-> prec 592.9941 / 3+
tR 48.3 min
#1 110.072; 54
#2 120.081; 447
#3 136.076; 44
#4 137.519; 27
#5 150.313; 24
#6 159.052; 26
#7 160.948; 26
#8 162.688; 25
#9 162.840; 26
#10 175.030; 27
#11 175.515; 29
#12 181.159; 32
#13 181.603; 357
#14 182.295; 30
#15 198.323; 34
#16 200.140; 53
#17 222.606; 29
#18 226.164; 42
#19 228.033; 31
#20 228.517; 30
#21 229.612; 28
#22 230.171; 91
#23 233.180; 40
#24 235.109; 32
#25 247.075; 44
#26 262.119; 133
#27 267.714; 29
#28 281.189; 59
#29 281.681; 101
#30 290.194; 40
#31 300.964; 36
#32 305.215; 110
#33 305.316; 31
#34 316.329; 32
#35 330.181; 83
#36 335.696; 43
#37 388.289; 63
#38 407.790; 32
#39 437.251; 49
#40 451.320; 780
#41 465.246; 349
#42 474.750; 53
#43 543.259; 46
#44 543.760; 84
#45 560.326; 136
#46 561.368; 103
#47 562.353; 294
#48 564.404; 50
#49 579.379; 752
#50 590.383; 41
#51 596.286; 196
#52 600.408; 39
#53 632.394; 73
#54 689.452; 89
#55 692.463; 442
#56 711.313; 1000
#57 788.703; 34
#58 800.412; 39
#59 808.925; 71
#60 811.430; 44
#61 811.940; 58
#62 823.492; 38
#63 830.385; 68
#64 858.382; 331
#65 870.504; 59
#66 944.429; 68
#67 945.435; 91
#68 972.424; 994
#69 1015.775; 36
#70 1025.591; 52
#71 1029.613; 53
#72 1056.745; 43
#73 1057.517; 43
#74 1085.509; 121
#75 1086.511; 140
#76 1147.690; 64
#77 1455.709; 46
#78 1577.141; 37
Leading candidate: (+304.21)-C(+57.02)MDFNIIQK(+304.21)
Posterior probability: 99%
Elemental formula: C66[13C]14H131N15[15N]4O21S2; Calculated monoisotopic mass: 1775.9559 Da; Intensity explained: 70%; Backbone bonds with an ion: 8 of 8; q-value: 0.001; From protein: Isoleucine--tRNA ligase, cytoplasmic (Iars1, Q8BU30); Taxon: Mus musculus; Observed mass: 1775.960 Da; Specificity: one end was not made by the enzyme; Order not fixed by the main ion series: none
Peak annotations:
- 451.320: y1
- 226.164: y1^2
- 579.379: y2
- 290.194: y2^2
- 692.463: y3
- 465.246: b1
- 596.286: b2
- 711.313: b3
- 858.382: b4
- 972.424: b5
- 1085.509: b6
- 561.368: y2-18
- 562.353: y2-17
- 281.681: y2-17^2
- 437.251: a1
- 830.385: a4
- 944.429: a5
- 1057.517: a6
- 247.075: int. MD
- 262.119: int. FN
- 120.081: Imm-F
- 305.215: whole tag
- 1086.511: b6 M+1

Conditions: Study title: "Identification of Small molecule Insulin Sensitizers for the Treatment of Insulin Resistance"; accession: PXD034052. In terms of species, the sample is from Mus musculus. Recorded for this sample: multiplex: pooled TMTpro-16plex channels of mixed experimental conditions. Peptides were generated by digestion with trypsin. Fragmentation by HCD; spectra measured on Orbitrap Eclipse.